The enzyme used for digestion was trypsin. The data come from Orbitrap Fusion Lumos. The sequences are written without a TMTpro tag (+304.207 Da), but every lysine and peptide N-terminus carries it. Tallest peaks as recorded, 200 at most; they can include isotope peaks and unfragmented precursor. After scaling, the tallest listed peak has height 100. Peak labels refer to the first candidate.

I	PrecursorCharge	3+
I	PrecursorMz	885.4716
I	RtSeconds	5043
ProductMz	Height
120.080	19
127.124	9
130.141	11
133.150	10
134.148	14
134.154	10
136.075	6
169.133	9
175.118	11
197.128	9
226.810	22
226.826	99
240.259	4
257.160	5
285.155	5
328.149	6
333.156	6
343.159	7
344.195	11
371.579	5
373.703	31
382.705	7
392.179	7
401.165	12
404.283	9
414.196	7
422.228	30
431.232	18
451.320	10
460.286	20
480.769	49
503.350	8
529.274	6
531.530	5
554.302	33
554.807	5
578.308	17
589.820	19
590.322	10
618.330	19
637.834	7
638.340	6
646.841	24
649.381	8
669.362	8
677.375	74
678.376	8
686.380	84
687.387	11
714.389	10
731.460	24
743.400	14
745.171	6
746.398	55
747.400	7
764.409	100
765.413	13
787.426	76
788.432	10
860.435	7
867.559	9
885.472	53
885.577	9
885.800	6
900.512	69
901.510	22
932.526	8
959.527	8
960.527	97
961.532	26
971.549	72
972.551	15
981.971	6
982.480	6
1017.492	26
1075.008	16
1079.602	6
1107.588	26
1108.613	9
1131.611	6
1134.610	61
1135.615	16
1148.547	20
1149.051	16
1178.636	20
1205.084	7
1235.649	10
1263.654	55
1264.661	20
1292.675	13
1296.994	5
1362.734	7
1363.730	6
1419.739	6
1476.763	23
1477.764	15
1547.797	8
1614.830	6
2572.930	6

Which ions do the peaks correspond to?
immonium F	120.080
tag reporter	127.124
tag reporter	130.141
tag reporter	133.150
tag reporter	134.148
tag reporter	134.154
immonium Y	136.075
PV-CO internal	169.133
y1	175.118
PV internal	197.128
AGGV internal	285.155
TPE internal	328.149
FAGG internal	333.156
GGVE internal	343.159
PVF internal	344.195
VEY internal	392.179
y4	460.286
PVFAGG internal	529.274
b3	578.308
a4	649.381
b4	677.375
b4 iso1	678.376
y6	686.380
y6 iso1	687.387
b5-H2O	746.398
b5-H2O iso1	747.400
b5	764.409
b5 iso1	765.413
y7	787.426
y7 iso1	788.432
parent^3	885.472
parent^3 iso1	885.800
y8	900.512
y8 iso1	901.510
b7	960.527
b7 iso1	961.532
y9	971.549
y9 iso1	972.551
a8	1079.602
b8	1107.588
y10	1134.610
y10 iso1	1135.615
b9	1178.636
b10	1235.649
y11	1263.654
y11 iso1	1264.661
b11	1292.675
y13	1419.739
y14	1476.763
y14 iso1	1477.764
y15	1547.797

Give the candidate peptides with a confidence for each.
DTGVSPVFAGGVEYAITPEIATR, near certain, 99%

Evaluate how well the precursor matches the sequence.
We calculate m/z 885.4714, so the error is +0.2 ppm.

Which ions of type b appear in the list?
b3, b4, b5, b7, b8, b9, b10 and b11.